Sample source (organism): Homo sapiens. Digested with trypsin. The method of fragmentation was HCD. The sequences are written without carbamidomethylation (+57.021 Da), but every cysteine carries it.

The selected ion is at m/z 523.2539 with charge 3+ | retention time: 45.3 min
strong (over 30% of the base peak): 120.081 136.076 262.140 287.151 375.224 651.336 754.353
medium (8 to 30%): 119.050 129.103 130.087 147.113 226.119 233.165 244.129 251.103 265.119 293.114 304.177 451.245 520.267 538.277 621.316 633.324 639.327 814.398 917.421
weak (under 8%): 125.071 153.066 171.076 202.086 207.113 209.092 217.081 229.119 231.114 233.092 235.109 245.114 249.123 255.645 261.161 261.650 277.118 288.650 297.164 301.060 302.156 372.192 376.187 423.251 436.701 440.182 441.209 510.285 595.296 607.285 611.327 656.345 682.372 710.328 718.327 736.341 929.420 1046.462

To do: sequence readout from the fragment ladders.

Converting the precursor at m/z 523.2539 (3+) to neutral mass gives 1566.740 Da.

From a start of water plus a proton (19.018), the y ions read from the C-terminal end:
y1 147.113: +128.095 = K
y2 262.140: +115.027 = D
y3 375.224: +113.084 = L/I
y5 651.336: +276.112 = possibly E + F
y6 814.398: +163.062 = Y
y7 929.420: +115.022 = D
Remaining mass between the last y ion and MH+: 638.33 = an unread stretch

Starting from a proton (1.007), the b series reads from the N-terminus:
b2 304.177: +303.170 = possibly F + R
b3 451.245: +147.068 = F
b4 538.277: +87.032 = S
b5 639.327: +101.050 = T
b6 754.353: +115.026 = D
b7 917.421: +163.068 = Y
b8 1046.462: +129.041 = E

b 1046.462 plus y 375.224 differs from the neutral mass plus two protons by 147.07 = F

These singly charged ions give only part of the sequence: {303.170}FSTDYEFLDK. I and L are not distinguished.

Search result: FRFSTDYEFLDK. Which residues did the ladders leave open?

303.170: FR, 303.170 by calculation
Whole peptide: calculated 1566.735 Da, measured 1566.740.

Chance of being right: 99%
Fragment matches: [(120.081, "immonium F"), (129.103, "y1-H2O"), (130.087, "y1-NH3"), (136.076, "immonium Y"), (147.113, "y1"), (207.113, "internal FS-CO"), (217.081, "internal TD"), (229.119, "internal LD"), (233.165, "internal FL-CO"), (235.109, "internal FS"), (244.129, "y2-H2O"), (245.114, "y2-NH3"), (249.123, "internal EF-CO"), (261.161, "internal FL"), (261.650, "y4(2+)"), (262.140, "y2"), (265.119, "internal YE-CO"), (277.118, "internal EF"), (287.151, "b2-NH3"), (293.114, "internal YE"), (304.177, "b2"), (375.224, "y3"), (376.187, "internal FLD"), (423.251, "a3"), (440.182, "internal YEF"), (451.245, "b3"), (510.285, "a4"), (520.267, "b4-H2O"), (538.277, "b4"), (611.327, "a5"), (621.316, "b5-H2O"), (633.324, "y5-H2O"), (639.327, "b5"), (651.336, "y5"), (736.341, "b6-H2O"), (754.353, "b6"), (814.398, "y6"), (917.421, "b7"), (929.420, "y7"), (1046.462, "b8")]